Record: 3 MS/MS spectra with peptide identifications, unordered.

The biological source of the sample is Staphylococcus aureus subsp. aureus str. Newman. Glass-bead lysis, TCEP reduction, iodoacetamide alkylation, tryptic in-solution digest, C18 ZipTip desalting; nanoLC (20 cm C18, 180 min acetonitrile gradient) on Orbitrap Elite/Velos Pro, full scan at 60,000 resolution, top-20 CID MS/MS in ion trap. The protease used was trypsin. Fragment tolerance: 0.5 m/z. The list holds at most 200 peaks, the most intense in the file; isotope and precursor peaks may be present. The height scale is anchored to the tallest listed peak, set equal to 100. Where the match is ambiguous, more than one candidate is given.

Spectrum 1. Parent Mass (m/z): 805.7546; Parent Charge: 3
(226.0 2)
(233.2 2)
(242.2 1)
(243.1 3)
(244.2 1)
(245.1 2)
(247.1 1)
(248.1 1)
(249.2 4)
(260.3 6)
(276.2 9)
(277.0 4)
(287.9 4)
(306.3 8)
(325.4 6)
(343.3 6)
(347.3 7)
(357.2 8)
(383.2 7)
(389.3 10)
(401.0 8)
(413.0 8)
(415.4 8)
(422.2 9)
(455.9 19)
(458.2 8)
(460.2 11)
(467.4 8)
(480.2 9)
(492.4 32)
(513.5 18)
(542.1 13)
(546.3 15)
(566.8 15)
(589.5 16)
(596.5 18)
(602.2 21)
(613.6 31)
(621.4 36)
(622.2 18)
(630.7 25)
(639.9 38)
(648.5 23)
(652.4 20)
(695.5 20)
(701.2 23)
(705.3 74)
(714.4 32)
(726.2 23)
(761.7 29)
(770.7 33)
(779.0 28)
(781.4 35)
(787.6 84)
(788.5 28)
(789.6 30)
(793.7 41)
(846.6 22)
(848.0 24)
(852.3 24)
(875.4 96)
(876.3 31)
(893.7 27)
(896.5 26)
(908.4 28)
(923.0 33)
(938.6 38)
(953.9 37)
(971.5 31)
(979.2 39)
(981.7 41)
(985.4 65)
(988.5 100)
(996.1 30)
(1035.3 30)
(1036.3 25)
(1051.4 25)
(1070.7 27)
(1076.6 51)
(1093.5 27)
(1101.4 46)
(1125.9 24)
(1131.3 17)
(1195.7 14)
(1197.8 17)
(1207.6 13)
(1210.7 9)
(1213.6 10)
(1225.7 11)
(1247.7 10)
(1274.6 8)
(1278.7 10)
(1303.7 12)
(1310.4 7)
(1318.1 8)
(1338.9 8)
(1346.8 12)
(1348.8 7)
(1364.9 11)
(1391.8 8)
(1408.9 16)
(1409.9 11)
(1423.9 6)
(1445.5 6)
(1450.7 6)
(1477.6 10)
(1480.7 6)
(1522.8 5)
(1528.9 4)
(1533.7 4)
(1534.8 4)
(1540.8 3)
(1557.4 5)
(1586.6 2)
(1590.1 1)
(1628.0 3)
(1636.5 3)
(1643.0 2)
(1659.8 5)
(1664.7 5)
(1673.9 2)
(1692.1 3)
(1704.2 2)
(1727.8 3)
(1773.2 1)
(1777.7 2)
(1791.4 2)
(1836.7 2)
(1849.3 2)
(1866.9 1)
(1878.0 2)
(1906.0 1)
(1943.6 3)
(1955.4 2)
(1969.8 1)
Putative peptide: VDTIAEGIELATTLIDNGEALEK - very likely
Chemical formula: C104H175N25O40 | Protein match: Anthranilate phosphoribosyltransferase (trpD, A6QGS1)
Assigned peaks: {"988.5": "y9", "875.4": "y8", "705.3": "b14-H2O^2", "1101.4": "y10 or y21^2", "781.4": "b8-H2O", "770.7": "b15^2", "714.4": "b14^2", "876.3": "y8 M+1", "1070.7": "b21^2", "602.2": "y11^2", "652.4": "y12^2", "589.5": "y5", "1303.7": "y12", "460.2": "y4", "389.3": "y3", "1213.6": "b12", "276.2": "y2", "1522.8": "b15-H2O", "1540.8": "b15"}

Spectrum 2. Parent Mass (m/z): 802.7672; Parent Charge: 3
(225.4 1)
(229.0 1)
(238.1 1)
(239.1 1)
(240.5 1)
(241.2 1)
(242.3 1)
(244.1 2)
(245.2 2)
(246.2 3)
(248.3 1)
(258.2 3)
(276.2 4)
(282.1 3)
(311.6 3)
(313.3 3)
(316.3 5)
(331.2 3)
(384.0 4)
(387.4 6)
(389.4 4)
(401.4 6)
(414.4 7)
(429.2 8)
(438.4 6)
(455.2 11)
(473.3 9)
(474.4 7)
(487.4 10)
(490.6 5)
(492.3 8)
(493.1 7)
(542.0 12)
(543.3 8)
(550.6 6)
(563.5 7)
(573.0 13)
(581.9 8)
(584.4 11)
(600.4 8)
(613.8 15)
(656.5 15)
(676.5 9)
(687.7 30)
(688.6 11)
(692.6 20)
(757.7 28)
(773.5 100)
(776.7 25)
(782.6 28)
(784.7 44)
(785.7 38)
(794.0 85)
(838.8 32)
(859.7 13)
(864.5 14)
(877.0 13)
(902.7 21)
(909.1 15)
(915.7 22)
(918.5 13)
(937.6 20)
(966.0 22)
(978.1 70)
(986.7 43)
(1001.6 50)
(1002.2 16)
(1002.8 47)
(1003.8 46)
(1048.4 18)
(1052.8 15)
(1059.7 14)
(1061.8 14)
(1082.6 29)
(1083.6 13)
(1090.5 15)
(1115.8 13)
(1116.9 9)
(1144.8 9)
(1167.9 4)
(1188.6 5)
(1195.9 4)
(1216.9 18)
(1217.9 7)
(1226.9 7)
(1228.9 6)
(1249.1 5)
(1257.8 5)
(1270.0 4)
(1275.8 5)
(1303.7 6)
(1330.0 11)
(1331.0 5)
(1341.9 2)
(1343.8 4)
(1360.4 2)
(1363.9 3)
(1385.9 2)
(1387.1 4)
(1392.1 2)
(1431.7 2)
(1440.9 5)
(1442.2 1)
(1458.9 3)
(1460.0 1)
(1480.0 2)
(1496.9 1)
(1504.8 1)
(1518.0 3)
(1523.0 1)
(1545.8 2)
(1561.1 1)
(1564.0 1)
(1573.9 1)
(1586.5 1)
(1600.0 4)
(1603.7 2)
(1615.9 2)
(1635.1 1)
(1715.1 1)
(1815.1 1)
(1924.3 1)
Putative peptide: TTIAQNFVSTVIQTEPSTSLIR - very likely
Chemical formula: C105H176N28O36 | Protein match: Methionine import ATP-binding protein MetN 1 (metN1, Q99WE1)
Assigned peaks: {"773.5": "y7", "986.7": "y9-NH3", "757.7": "y14-H2O^2", "776.7": "b7", "902.7": "y8", "573.0": "b11-H2O^2", "487.4": "a5", "676.5": "y6", "581.9": "b11^2", "1226.9": "y11-H2O", "401.4": "y3", "387.4": "b4", "1275.8": "b12", "316.3": "b3", "1257.8": "b12-H2O", "1343.8": "y12"}

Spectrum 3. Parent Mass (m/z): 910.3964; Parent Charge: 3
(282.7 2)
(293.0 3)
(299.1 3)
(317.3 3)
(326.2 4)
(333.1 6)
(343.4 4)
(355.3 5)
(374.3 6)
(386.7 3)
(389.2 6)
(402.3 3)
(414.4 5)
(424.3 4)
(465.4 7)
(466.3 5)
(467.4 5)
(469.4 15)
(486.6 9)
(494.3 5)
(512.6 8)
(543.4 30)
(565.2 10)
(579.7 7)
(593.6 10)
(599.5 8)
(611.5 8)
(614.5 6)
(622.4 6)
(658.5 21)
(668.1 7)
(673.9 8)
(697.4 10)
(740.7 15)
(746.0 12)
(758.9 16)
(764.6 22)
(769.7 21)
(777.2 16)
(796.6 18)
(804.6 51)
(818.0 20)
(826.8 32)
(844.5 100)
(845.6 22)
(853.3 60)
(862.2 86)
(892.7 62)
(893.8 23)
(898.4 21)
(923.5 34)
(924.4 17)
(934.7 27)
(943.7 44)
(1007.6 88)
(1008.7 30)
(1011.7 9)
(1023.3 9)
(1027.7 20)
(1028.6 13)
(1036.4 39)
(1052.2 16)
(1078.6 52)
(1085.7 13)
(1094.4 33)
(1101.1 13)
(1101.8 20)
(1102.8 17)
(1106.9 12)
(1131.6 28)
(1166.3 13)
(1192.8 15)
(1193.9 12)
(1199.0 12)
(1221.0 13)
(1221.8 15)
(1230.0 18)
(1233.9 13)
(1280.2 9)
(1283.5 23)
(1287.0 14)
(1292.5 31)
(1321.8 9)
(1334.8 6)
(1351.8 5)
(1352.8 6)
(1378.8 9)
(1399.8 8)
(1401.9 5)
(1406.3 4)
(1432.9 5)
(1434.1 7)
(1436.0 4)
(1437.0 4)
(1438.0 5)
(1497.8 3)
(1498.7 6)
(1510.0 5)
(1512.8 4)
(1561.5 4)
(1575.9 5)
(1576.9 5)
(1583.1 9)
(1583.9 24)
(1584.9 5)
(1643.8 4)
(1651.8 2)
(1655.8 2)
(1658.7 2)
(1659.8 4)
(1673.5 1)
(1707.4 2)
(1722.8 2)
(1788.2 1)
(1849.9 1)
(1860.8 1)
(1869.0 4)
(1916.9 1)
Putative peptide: GNVEEPEHDGSAEWNAYWDPEAVK - near certain
Chemical formula: C120H165N31O43 | Protein match: Inosine-uridine preferring nucleoside hydrolase family protein (NWMN_2183, A0A0H3KA07)
Assigned peaks: {"844.5": "y7", "1007.6": "y8 or b9", "862.2": "y15^2 or b16^2", "892.7": "b8", "1078.6": "y9", "943.7": "b17^2", "1036.4": "b18^2", "1094.4": "b19^2", "826.8": "b15^2", "1292.5": "b23^2", "543.4": "y5", "934.7": "b17-H2O^2", "893.8": "b8 M+1", "845.6": "y7 M+1", "769.7": "b14^2", "658.5": "y6", "1027.7": "b18-H2O^2", "1230.0": "y21^2", "1192.8": "y10", "1101.1": "y19^2", "1193.9": "y10 M+1", "1378.8": "y11", "1351.8": "b13", "317.3": "y3", "1651.8": "b15"}